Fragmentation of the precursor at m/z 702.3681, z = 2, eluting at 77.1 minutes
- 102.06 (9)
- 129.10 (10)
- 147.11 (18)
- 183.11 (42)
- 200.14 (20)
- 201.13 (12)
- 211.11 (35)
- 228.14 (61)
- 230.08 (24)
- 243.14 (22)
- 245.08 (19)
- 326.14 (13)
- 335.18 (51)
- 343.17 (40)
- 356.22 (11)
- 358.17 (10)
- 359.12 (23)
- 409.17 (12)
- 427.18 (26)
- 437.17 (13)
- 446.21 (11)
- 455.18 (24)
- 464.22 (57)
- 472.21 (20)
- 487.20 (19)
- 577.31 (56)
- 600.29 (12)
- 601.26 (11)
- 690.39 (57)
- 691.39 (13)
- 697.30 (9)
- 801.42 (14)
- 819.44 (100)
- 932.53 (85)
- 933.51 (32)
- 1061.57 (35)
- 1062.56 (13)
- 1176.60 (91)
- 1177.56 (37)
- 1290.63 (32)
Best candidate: LNDELEIIEGMK
Confidence: secure
Runners-up: none in contention
PTMs: none | Calculated monoisotopic mass: 1402.7014 Da | Error: +14.4 ppm | Intensity explained: 80% | Bonds covered: 10 of 11 | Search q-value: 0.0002 | Protein match: 60 kDa heat shock protein, mitochondrial (HSPD1, P10809) | Residues: 207-218 | Measured neutral mass: 1402.722 Da
Peaks accounted for:
102.06 → imm(E)
129.10 → y1-H2O
147.11 → y1
200.14 → a2
211.11 → b2-NH3
228.14 → b2
230.08 → int. ND
243.14 → int. EL
245.08 → int. DE
326.14 → b3-NH3
335.18 → y3
343.17 → b3
356.22 → int. LEI
358.17 → int. DEL
359.12 → int. NDE
446.21 → y4-H2O
455.18 → b4-NH3
464.22 → y4
472.21 → b4
577.31 → y5
690.39 → y6
697.30 → b6-NH3
801.42 → y7-H2O
819.44 → y7
932.53 → y8
1061.57 → y9
1176.60 → y10
1290.63 → y11

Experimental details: The biological source of the sample is Homo sapiens. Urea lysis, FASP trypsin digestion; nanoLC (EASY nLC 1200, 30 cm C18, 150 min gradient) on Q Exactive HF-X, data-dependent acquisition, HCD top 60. Experimental condition: strain: HK-2; material: cells. The proteins had been digested by trypsin. Fragmentation used: HCD.